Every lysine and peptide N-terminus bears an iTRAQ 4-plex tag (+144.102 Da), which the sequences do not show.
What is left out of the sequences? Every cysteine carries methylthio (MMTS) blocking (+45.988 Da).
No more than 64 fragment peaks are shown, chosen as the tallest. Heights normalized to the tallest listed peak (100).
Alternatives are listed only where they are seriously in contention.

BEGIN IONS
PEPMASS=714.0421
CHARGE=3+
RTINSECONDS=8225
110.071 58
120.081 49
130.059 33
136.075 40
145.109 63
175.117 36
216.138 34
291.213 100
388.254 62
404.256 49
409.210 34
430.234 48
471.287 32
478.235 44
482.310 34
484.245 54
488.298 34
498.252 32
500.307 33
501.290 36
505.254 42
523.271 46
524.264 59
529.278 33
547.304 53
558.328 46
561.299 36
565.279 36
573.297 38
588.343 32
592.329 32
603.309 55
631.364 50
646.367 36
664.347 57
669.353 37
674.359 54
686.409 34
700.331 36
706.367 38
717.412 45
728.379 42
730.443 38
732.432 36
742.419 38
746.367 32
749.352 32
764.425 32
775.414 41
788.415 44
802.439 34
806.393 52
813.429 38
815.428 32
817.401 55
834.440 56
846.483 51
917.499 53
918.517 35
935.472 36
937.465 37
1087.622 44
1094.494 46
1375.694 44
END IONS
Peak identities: 120.081 -> Imm-F, 136.075 -> Imm-Y, 145.109 -> whole tag, 175.117 -> y1, 409.210 -> y7^2, 664.347 -> b5, 746.367 -> y6, 817.401 -> y7, 834.440 -> b7, 1094.494 -> y10
Peptide call: FGVTDVAVLGGYAEDEVVR
Reliability: 0.90
PTMs: only the fixed ones
Elemental formula: C93[13C]3H150N23[15N]O31
Error: +3.5 ppm
Cleavages seen: 6 of 18
Protein match: Copper-translocating P-type ATPase (AFE_2439, B7J6X9)
Position in protein: 374-392
Protein's organism: Acidithiobacillus ferrooxidans
Order not shown by the fragments: F1-D5, V6-A7, V8-L9, G10-Y12, E14-V18

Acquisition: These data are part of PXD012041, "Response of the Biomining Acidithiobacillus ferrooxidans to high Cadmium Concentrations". Organism(s): Acidithiobacillus ferrooxidans ATCC 53993. Recorded for this sample: strain: ATCC 53993; material: cells; itraq mix: control (114), adapted to 100 mM CdSO4 (115), 60 min shock in 75 mM CdSO4 (116). Peptides were generated by digestion with trypsin. Data acquired on TripleTOF 5600.